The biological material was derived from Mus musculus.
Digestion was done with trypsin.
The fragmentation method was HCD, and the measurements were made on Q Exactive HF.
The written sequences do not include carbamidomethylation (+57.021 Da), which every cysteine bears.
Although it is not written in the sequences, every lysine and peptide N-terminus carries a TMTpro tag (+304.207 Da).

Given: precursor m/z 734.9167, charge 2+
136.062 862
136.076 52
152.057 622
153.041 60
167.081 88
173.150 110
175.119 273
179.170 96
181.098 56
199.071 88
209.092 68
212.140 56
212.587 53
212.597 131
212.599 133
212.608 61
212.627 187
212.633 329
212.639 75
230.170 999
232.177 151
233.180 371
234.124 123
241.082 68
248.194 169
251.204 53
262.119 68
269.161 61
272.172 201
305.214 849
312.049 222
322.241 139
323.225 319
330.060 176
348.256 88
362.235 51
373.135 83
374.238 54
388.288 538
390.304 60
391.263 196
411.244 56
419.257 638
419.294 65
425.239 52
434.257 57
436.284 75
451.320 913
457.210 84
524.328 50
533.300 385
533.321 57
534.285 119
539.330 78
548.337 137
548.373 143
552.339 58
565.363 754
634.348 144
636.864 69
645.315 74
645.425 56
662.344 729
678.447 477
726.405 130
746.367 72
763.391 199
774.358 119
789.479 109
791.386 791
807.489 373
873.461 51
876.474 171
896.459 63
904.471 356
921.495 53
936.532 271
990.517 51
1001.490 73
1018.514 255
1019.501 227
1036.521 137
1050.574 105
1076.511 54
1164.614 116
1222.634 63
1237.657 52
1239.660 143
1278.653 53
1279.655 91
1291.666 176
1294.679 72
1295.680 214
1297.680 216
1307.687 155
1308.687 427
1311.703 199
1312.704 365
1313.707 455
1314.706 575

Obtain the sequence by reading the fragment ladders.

Precursor m/z 734.9167, charge 2+, neutral mass 1467.819 Da.

y ions: C-terminus first, starting mass water plus a proton (19.018):
y1 451.320: +432.302 = K(+304.21)
y2 565.363: +114.043 = N
y3 678.447: +113.084 = L/I
y4 807.489: +129.042 = E
y6 1050.574: +243.085 = maybe D + Q, or E + N, or G + W; order not shown
From: last y ion; to: whole peptide (MH+); difference: 418.25 = N with the terminal +304.21

The b ladder begins at 1.007 (a proton) and is read from the N-terminus:
b1 419.257: +418.250 = N with the terminal +304.21
b3 662.344: +243.087 = maybe D + Q, or E + N, or G + W; order not shown
b4 791.386: +129.042 = E
b5 904.471: +113.085 = L/I
b6 1018.514: +114.043 = N
Last b -> MH+ - H2O (whole peptide): 432.30 = K(+304.21)

What the steps support is N<243.087>ELNK; they leave the rest open. L is written for L/I.

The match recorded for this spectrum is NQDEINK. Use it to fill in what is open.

QD weighs 243.086, for the gap of 243.087.
The whole peptide comes to 1467.818 Da, against 1467.819 measured.

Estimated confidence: 95%
Peak annotations: [(305.21, "whole tag"), (373.14, "internal QDE"), (391.26, "a1"), (419.26, "b1"), (451.32, "y1"), (548.34, "y2-NH3"), (565.36, "y2"), (634.35, "a3"), (645.32, "b3-NH3"), (662.34, "b3"), (678.45, "y3"), (726.41, "parent-NH3²⁺"), (763.39, "a4"), (774.36, "b4-NH3"), (789.48, "y4-H2O"), (791.39, "b4"), (807.49, "y4"), (876.47, "a5"), (904.47, "b5"), (990.52, "a6"), (1001.49, "b6-NH3"), (1018.51, "b6"), (1050.57, "y6")]